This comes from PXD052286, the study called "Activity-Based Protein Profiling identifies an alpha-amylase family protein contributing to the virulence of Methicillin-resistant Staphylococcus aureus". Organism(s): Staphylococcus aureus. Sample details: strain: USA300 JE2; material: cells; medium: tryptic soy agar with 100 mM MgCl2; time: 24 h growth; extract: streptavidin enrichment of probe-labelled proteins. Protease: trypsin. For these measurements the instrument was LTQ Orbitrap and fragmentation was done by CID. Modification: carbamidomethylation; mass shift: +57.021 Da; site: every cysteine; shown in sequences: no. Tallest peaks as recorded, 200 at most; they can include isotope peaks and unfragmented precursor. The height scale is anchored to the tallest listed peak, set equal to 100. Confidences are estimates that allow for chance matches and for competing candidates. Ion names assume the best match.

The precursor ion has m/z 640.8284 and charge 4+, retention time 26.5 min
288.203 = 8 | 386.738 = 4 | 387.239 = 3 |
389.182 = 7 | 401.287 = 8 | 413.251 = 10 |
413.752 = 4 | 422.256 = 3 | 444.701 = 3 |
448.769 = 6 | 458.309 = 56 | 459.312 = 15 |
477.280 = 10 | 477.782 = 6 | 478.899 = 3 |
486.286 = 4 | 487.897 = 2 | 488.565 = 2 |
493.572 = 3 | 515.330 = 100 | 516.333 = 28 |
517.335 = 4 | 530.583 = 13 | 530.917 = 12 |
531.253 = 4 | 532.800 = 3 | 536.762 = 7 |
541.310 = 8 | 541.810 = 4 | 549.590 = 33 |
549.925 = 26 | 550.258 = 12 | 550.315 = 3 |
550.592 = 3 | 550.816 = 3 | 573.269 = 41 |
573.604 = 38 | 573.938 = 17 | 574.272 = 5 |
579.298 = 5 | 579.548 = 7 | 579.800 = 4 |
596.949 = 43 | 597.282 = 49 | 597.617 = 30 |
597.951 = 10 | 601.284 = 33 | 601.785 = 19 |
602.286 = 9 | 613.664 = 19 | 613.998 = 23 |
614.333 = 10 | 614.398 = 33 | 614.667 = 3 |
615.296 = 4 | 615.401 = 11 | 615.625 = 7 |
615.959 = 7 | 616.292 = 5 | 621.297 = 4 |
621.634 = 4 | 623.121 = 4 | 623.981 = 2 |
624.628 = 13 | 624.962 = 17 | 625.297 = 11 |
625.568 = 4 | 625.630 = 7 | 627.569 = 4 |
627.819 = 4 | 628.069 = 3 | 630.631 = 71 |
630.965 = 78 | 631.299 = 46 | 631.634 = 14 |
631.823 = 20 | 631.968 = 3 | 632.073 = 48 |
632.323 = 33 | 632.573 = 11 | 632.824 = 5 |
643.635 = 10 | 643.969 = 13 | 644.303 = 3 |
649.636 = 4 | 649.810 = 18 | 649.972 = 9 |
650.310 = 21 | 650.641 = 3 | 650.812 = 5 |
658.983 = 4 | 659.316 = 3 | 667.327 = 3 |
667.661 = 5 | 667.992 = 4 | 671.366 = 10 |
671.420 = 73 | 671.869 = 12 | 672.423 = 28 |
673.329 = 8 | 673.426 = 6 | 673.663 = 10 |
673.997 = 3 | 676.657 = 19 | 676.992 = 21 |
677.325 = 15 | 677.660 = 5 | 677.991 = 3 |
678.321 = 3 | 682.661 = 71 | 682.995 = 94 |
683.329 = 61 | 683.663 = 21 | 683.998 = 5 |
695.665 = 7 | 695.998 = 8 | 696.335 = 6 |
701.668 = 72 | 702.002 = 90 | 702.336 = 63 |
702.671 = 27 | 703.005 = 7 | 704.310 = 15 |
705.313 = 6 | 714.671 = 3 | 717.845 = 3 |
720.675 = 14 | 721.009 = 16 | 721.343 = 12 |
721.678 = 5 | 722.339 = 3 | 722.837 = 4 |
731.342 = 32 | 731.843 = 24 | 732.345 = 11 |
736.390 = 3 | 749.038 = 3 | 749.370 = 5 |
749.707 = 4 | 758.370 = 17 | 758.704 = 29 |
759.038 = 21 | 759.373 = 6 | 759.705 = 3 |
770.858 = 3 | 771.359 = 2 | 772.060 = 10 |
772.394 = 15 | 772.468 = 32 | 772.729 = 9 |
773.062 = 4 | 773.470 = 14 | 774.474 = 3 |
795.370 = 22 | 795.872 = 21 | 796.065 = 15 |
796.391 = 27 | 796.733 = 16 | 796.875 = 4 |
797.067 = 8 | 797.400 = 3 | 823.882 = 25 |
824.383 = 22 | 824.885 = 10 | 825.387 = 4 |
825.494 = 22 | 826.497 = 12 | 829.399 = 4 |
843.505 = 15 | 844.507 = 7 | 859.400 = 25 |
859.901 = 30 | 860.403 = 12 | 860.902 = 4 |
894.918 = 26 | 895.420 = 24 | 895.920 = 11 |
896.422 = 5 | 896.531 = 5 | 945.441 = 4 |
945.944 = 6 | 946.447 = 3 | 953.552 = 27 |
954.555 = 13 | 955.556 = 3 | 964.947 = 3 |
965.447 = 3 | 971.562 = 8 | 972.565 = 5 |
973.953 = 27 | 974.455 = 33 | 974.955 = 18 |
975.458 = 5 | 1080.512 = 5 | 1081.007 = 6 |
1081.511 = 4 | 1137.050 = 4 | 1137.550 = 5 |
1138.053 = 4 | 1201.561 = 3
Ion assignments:
* 288.203 = y2
* 401.287 = y3
* 458.309 = y4
* 515.330 = y5
* 614.398 = y6
* 671.420 = y7
* 772.468 = y8
* 386.738 = y8 2+
* 843.505 = y9
* 422.256 = y9 2+
* 971.562 = y11
* 486.286 = y11 2+
* 550.315 = y12 2+
* 704.310 = b6
* 444.701 = b8 2+
* 536.762 = b10 2+
* 1201.561 = b11
* 601.284 = b11 2+
* 649.810 = b12 2+
* 731.342 = b13 2+
* 487.897 = b13 3+
* 795.370 = b14 2+
* 530.583 = b14 3+
* 823.882 = b15 2+
* 549.590 = b15 3+
* 859.400 = b16 2+
* 573.269 = b16 3+
* 894.918 = b17 2+
* 596.949 = b17 3+
* 945.441 = b18 2+
* 630.631 = b18 3+
* 973.953 = b19 2+
* 649.636 = b19 3+
* 682.661 = b20 3+
* 701.668 = b21 3+
* 1080.512 = b22 2+
* 720.675 = b22 3+
* 1137.050 = b23 2+
* 758.370 = b23 3+
* 796.065 = b24 3+
* 825.494 = y9-H2O
* 413.251 = y9-H2O 2+
* 896.531 = y10-H2O
* 448.769 = y10-H2O 2+
* 953.552 = y11-H2O
* 477.280 = y11-H2O 2+
* 541.310 = y12-H2O 2+
* 671.366 = y14-H2O 2+
* 964.947 = b19-H2O 2+
* 389.182 = int PYQ
* 387.239 = y8 2+ iso1
* 413.752 = y9-H2O 2+ iso1
* 459.312 = y4 iso1
* 477.782 = y11-H2O 2+ iso1
* 516.333 = y5 iso1
* 517.335 = y5 iso2
* 530.917 = b14 3+ iso1
* 531.253 = b14 3+ iso2
* 541.810 = y12-H2O 2+ iso1
* 549.925 = b15 3+ iso1
* 550.258 = b15 3+ iso2
* 550.592 = b15 3+ iso3
* 550.816 = y12 2+ iso1
* 573.604 = b16 3+ iso1
* 573.938 = b16 3+ iso2
* 574.272 = b16 3+ iso3
* 597.282 = b17 3+ iso1
* 597.617 = b17 3+ iso2
* 597.951 = b17 3+ iso3
* 601.785 = b11 2+ iso1
* 602.286 = b11 2+ iso2
* 615.401 = y6 iso1
* 630.965 = b18 3+ iso1
* 631.299 = b18 3+ iso2
* 631.634 = b18 3+ iso3
* 650.310 = b12 2+ iso1
* 650.812 = b12 2+ iso2
* 671.869 = y14-H2O 2+ iso1
* 672.423 = y7 iso1
* 673.426 = y7 iso2
* 682.995 = b20 3+ iso1
* 683.329 = b20 3+ iso2
* 683.663 = b20 3+ iso3
* 702.002 = b21 3+ iso1
* 702.336 = b21 3+ iso2
* 702.671 = b21 3+ iso3
* 705.313 = b6 iso1
* 721.009 = b22 3+ iso1
* 721.343 = b22 3+ iso2
* 721.678 = b22 3+ iso3
* 731.843 = b13 2+ iso1
* 732.345 = b13 2+ iso2
* 758.704 = b23 3+ iso1
* 759.038 = b23 3+ iso2
* 759.373 = b23 3+ iso3
* 773.470 = y8 iso1
* 774.474 = y8 iso2
* 795.872 = b14 2+ iso1
* 824.383 = b15 2+ iso1
* 824.885 = b15 2+ iso2
* 825.387 = b15 2+ iso3
* 826.497 = y9-H2O iso1
* 844.507 = y9 iso1
* 859.901 = b16 2+ iso1
* 860.403 = b16 2+ iso2
* 860.902 = b16 2+ iso3
* 895.420 = b17 2+ iso1
* 895.920 = b17 2+ iso2
* 896.422 = b17 2+ iso3
* 945.944 = b18 2+ iso1
* 946.447 = b18 2+ iso2
* 954.555 = y11-H2O iso1
* 955.556 = y11-H2O iso2
* 965.447 = b19-H2O 2+ iso1
* 972.565 = y11 iso1
* 974.455 = b19 2+ iso1
* 974.955 = b19 2+ iso2
* 975.458 = b19 2+ iso3
* 1081.007 = b22 2+ iso1
* 1081.511 = b22 2+ iso2
* 1137.550 = b23 2+ iso1
* 1138.053 = b23 2+ iso2
Sequence: VESHNHPSAIEPYQGAATGVGGIIR, probability 99%
Precursor error: +0.6 ppm
Explained intensity: 80%
Cleavages seen: 17 of 24
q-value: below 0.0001
From protein: Phosphoribosylformylglycinamidine synthase subunit PurL (purL, P65900)
Position in protein: 97-121
Species: Staphylococcus aureus
Precursor neutral mass: 2559.284 Da
Stretches of unproven order: V1-H6, P7-S8, A9-I10